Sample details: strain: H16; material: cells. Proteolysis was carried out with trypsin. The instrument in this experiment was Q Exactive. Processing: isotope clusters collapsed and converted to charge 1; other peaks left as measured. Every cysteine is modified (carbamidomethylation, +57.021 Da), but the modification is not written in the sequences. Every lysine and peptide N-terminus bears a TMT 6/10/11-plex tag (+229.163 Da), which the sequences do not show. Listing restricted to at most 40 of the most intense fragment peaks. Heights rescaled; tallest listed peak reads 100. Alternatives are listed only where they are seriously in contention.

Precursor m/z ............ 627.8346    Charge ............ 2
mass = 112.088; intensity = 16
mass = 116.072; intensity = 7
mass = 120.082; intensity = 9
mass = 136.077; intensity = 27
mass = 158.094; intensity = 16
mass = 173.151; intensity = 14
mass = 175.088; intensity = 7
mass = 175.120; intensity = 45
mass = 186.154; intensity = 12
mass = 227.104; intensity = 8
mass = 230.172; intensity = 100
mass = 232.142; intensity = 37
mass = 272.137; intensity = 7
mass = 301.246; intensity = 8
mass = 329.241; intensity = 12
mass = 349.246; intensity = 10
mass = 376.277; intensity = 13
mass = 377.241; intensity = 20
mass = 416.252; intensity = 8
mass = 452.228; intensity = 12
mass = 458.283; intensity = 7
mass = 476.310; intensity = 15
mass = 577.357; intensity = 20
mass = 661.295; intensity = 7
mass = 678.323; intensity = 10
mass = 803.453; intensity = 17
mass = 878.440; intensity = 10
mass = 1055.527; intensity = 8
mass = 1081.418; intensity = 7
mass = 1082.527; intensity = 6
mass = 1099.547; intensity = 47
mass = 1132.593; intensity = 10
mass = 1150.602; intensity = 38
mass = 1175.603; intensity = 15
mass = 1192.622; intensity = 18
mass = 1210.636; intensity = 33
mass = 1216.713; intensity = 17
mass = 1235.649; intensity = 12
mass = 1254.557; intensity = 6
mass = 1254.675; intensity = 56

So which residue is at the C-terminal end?
It is arginine (R).

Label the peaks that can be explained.
175.120: y1 +R, 452.228: y3 +YN, 678.323: y5 +PE, 878.440: y7 +VT, 377.241: b1 +F, 476.310: b2 +V, 577.357: b3 +T, 803.453: b5 +PE, 158.094: y1-NH3, 272.137: y2-NH3, 661.295: y5-NH3, 349.246: a1, 1254.675: precursor, 112.088: R-NH3 immonium, 120.082: F immonium, 136.077: Y immonium, 230.172: whole tag

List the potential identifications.
FVTPEYNR
Estimated probability: 98%

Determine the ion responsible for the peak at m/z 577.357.
m/z 577.357 is b3: the first 3 residues (FVT), charge 1+.

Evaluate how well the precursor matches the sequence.
The calculated value is m/z 627.8376, and the resulting error is -4.8 ppm.